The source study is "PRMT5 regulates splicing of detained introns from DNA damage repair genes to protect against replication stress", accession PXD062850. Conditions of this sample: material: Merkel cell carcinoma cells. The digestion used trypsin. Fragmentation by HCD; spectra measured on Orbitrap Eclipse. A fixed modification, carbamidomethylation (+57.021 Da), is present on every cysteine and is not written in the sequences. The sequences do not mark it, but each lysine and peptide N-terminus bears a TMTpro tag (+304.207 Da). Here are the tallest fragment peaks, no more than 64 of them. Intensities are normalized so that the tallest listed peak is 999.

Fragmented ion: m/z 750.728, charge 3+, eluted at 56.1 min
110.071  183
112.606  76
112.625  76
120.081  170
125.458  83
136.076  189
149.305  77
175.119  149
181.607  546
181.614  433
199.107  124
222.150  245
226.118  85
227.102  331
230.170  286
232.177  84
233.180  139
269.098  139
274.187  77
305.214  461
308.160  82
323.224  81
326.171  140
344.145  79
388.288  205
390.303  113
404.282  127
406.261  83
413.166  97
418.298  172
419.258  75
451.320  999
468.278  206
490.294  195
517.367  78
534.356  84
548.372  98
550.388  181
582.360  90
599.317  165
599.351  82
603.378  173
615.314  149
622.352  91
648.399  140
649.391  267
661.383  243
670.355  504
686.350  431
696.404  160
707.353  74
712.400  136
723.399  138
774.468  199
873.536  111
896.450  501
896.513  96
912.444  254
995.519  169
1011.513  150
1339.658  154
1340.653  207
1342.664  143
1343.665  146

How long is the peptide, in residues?
Peptide length = 14 residues.

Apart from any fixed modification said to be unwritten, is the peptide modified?
Affirmative: oxidation on M2.

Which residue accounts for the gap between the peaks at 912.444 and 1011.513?
The residue matching the gap of 99.069 is valine (V), residue mass 99.068.

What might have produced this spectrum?
YM[Oxidation]APEVLDDSINMK
ID confidence: firm, 99%

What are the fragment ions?
136.076 imm Y
305.214 cleaved tag
308.160 int(PEV-H2O)
326.171 int(PEV)
344.145 int(LDD)
451.320 y1
468.278 b1
582.360 y2
615.314 b2
622.352 b3-CH4SO
686.350 b3
696.404 y3
896.513 y5
912.444 b5
1011.513 b6

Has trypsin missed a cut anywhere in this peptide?
Zero missed sites.

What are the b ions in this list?
b1, b2, b3, b5 and b6.